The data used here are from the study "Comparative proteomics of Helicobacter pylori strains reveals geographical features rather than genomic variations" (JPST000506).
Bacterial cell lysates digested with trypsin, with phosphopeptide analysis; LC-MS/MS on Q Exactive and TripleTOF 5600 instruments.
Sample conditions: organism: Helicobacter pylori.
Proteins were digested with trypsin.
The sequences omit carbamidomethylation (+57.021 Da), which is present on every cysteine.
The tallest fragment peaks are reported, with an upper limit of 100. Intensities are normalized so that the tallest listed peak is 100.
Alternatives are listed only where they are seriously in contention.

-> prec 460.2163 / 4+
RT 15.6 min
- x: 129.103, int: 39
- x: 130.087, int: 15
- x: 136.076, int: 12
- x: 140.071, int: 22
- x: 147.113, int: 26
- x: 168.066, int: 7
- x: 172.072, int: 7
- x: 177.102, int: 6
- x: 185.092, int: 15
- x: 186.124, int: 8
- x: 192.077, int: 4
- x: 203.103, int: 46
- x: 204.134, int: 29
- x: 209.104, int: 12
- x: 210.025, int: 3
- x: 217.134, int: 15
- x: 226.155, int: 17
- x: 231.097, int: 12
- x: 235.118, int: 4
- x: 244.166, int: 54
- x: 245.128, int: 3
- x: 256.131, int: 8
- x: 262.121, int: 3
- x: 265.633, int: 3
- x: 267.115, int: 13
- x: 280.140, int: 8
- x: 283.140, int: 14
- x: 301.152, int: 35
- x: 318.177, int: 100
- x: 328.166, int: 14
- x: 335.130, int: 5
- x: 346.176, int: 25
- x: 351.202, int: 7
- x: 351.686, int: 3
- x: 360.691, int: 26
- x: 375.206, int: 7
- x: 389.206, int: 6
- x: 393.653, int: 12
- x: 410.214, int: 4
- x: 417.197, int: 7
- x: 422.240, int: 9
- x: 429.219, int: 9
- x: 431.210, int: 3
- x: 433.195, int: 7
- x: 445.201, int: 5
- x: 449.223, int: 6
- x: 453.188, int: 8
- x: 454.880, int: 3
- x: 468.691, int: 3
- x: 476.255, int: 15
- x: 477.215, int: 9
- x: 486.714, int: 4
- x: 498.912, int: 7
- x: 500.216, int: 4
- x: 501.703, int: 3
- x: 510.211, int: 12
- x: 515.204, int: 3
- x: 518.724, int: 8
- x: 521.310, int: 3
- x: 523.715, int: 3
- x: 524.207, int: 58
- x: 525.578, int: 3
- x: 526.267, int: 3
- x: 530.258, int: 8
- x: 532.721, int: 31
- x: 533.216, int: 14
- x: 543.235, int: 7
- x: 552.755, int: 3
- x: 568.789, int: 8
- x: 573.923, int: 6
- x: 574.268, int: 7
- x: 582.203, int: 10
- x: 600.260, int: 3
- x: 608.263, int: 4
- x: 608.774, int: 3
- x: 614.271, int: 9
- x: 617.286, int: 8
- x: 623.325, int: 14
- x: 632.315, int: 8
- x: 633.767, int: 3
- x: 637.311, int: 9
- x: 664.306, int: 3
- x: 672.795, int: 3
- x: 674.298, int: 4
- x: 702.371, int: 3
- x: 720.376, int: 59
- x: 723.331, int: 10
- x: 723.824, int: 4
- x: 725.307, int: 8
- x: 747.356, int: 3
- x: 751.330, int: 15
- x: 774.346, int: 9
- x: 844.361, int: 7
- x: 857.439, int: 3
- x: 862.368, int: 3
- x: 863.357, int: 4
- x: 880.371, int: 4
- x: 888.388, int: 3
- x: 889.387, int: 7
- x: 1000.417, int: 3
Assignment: TENGYHAAHHPFTMPK (confidence 99%)
Chemical formula: C82H116N24O23S; Mass error: -0.3 ppm; Neutral mass: 1836.836 Da
Fragment annotation: y1 +K at 147.11; y2 +P at 244.17; y3 +M at 375.21; y4 +T at 476.26; y5 +F at 623.33; y6 +P at 720.38; y6 2+ at 360.69; y7 +H at 857.44; y7 2+ at 429.22; y10 2+ +AAH at 568.79; y11 2+ +H at 637.31; y13 2+ +GY at 747.36; b2 +TE at 231.10; b8 at 844.36; b11 2+ +HHP at 608.26; y1-H2O at 129.10; y1-NH3 at 130.09; y2-H2O at 226.16; y6-H2O at 702.37; y6-H2O 2+ at 351.69; b12-H2O 2+ at 672.80; b13-H2O 2+ at 723.33; b13-NH3 2+ at 723.82; a2 at 203.10; internal-HAA at 280.14; internal-PFT-H2O at 328.17; internal-PFT at 346.18; internal-HAAH at 417.20; internal-PFTM at 477.22; internal-PFTMP at 574.27; Y immonium at 136.08